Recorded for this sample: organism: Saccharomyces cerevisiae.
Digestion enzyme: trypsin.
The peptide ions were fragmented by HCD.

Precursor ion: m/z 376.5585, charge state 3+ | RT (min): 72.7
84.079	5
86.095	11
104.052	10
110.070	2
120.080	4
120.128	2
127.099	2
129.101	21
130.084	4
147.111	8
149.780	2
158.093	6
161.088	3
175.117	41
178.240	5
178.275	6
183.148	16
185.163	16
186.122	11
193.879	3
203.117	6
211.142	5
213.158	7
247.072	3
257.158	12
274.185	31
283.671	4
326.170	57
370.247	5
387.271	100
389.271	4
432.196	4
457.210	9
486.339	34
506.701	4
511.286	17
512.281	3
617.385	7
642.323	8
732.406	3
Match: GKPIDMVIVR
Probability: 99%
Other contenders: -
Modifications: none
Elemental formula: C50H90N14O13S
Precursor error: +0.4 ppm
Backbone bonds with an ion: 7 of 9
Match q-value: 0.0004
Neutral mass: 1126.654 Da
Order not shown by the fragments: G1-K2, P3-I4
Fragment annotation:
84.079  imm(K-NH3)
86.095  imm(L/I)
104.052  imm(M)
158.093  y1-NH3
175.117  y1
183.148  int PI-CO
185.163  int VI-CO
186.122  b2
211.142  int PI
213.158  int VI
247.072  int DM
257.158  y2-NH3
274.185  y2
326.170  int PID
370.247  y3-NH3
387.271  y3
457.210  int PIDM
486.339  y4
511.286  b5
617.385  y5
642.323  b6
732.406  y6